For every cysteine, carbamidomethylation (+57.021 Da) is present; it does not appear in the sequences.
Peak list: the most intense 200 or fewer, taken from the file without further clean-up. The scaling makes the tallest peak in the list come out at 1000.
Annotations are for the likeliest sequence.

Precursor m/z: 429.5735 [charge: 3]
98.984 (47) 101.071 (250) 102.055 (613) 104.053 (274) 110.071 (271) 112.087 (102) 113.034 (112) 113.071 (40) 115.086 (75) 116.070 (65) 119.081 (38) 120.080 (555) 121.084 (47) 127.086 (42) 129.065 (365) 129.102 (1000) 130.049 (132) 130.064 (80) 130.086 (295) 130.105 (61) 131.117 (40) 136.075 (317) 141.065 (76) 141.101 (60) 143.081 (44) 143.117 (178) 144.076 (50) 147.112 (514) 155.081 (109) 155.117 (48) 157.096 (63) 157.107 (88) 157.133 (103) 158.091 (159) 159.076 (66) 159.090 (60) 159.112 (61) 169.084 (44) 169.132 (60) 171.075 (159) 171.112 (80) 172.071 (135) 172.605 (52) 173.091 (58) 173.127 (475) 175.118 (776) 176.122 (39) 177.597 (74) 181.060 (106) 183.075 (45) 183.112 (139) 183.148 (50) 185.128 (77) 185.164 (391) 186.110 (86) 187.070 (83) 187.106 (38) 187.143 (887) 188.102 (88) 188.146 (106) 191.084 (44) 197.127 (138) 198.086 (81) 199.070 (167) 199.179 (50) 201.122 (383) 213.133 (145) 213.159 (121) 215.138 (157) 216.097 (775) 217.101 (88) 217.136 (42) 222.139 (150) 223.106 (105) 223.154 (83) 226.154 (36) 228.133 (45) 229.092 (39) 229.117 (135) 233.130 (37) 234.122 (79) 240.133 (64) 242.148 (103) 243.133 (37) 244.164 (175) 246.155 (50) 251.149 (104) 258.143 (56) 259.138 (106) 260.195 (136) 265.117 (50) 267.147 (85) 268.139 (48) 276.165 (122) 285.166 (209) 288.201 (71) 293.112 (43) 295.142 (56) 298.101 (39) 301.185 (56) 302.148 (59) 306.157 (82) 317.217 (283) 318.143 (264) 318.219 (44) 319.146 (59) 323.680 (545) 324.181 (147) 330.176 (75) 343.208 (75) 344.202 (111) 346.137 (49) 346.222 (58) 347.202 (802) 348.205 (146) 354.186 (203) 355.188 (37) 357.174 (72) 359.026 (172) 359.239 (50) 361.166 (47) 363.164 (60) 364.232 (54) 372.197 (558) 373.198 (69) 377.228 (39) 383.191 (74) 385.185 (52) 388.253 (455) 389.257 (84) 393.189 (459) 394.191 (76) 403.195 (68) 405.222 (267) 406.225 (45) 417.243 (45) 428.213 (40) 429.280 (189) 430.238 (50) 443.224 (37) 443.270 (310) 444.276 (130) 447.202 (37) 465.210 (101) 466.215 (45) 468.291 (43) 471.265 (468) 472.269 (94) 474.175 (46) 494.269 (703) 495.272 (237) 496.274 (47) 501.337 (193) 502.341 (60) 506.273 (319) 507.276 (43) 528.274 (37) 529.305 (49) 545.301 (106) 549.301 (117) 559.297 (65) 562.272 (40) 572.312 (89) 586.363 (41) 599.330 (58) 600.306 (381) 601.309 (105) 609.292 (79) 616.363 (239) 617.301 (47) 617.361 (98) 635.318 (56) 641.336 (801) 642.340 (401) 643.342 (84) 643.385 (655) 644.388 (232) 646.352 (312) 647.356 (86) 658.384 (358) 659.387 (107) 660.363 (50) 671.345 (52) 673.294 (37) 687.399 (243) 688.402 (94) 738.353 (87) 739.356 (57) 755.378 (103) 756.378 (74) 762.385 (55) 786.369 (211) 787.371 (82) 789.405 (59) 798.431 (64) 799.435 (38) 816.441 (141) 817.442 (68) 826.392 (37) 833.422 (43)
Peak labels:
mz,ion
147.112,y1
260.195,y2
317.217,y3
159.112,y3²⁺
388.253,y4
501.337,y5
616.363,y6
687.399,y7
344.202,y7²⁺
816.441,y8
285.166,b2
372.197,b3
471.265,b4
600.306,b5
671.345,b6
786.369,b7
129.102,y1-H2O
130.086,y1-NH3
599.330,y6-NH3
798.431,y8-H2O
268.139,b2-NH3
354.186,b3-H2O
177.597,b3-H2O²⁺
443.270,a4
572.312,a5
242.148,int IAG
357.174,int DIAG
101.071,immonium Q
102.055,immonium E
112.087,immonium R-NH3
318.219,y3 iso1
355.188,b3-H2O iso1
373.198,b3 iso1
389.257,y4 iso1
444.276,a4 iso1
472.269,b4 iso1
502.341,y5 iso1
601.309,b5 iso1
617.361,y6 iso1
688.402,y7 iso1
787.371,b7 iso1
799.435,y8-H2O iso1
817.442,y8 iso1
Possible identities:
  RQSVEADIAGLK (very high)
Formula: C54H95N17O19 | Precursor mass error: -0.3 ppm | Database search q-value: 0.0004 | Observed mass: 1285.699 Da

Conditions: The sample was sourced from Sparus aurata. Experimental condition: material: skin mucus; treatment: hypoxia. Proteins were digested with trypsin. Instrument: Q Exactive.